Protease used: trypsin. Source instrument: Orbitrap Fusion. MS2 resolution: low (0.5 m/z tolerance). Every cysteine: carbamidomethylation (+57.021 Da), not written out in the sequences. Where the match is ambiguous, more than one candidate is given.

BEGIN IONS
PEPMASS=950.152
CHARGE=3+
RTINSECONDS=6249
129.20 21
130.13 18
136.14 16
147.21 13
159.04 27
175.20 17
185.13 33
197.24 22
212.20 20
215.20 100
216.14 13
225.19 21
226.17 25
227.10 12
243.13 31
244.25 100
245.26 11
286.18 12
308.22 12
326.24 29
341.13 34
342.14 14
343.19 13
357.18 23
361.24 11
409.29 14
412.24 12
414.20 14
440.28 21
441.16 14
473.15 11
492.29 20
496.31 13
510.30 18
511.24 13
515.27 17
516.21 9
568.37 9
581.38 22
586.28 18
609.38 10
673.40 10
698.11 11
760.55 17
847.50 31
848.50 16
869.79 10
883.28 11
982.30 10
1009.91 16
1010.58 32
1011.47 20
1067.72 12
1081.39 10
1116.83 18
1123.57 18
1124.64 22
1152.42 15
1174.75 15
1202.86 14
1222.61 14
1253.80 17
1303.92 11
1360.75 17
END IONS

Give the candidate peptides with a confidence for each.
ELTTTAVDFDHPLWVLYSSGTTGLPK (confident, 99%)

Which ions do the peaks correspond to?
mz,ion
147.21,y1
244.25,y2
357.18,y3
414.20,y4
515.27,y5
673.40,y7
760.55,y8
847.50,y9
1010.58,y10
1123.57,y11
1222.61,y12
586.28,y16+++
1116.83,y20++
1152.42,y21++
1202.86,y22++
1303.92,y24++
243.13,b2
326.24,b3-H2O
215.20,a2
136.14,Imm-Y
159.04,Imm-W
848.50,y9 iso1
1011.47,y10 iso1

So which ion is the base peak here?
The signal at m/z 215.20 corresponds to a2, namely the first 2 residues (EL), charge 1+, minus CO.

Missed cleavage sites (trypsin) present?
Zero.

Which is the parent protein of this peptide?
Acetoacetyl-CoA synthase (MSMEG_6024, A0R511), residues 246 to 271.